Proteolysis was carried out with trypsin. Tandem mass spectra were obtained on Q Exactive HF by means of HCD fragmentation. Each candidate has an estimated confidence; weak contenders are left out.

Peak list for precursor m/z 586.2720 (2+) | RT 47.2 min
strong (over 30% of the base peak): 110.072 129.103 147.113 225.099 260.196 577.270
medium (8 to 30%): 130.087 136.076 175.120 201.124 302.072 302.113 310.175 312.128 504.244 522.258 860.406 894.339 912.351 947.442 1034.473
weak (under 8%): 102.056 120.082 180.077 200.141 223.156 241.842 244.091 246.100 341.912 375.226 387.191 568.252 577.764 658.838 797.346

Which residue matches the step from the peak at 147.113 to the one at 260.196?
For a gap of 113.083, the match is leucine or isoleucine (L/I), with residue mass 113.084.

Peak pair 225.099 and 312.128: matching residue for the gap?
Gap of 87.029 observed, consistent with residue mass 87.032 for serine (S).

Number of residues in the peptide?
10 residues.

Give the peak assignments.
147.113 is y1 +K; 260.196 is y2 +L; 375.226 is y3 +D; 860.406 is y7; 947.442 is y8 +S; 1034.473 is y9 +S; 225.099 is b2 +HS; 312.128 is b3 +S; 912.351 is b8; 129.103 is y1-H2O; 130.087 is y1-NH3; 894.339 is b8-H2O; 577.270 is prec-H2O²⁺; 577.764 is prec-NH3²⁺; 110.072 is immonium H

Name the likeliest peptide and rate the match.
HSSPWSDDLK
Posterior probability: 0.99

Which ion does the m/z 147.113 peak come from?
m/z 147.113 is labelled y1, which refers to the last residue (K), charge 1+.